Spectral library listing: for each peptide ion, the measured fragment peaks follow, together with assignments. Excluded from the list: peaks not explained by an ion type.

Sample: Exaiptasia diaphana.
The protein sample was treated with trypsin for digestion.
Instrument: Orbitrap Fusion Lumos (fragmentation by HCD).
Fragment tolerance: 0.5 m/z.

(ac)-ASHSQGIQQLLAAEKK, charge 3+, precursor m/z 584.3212
129.05 757 y(1)-H2O
147.10 293 y(1)
257.11 256 y(2)-H2O
275.20 287 y(2)
362.28 247 b(7)++
426.24 281 b(8)++
475.24 289 y(4)
490.37 347 b(9)++
546.37 644 y(5)
547.42 295 y(5) 13C
553.10 281 b(5)
578.27 256 prec-H2O+++
603.23 187 b(11)++
610.20 999 b(6)
611.16 332 b(6) 13C
659.33 721 y(6)
660.31 294 y(6) 13C
723.25 771 b(7)
724.28 280 b(7) 13C
772.39 427 y(7)
773.35 249 y(7) 13C
851.34 294 b(8)
900.41 282 y(8)
901.38 187 y(8) 13C
979.32 374 b(9)
980.31 240 b(9) 13C
Conf.: confident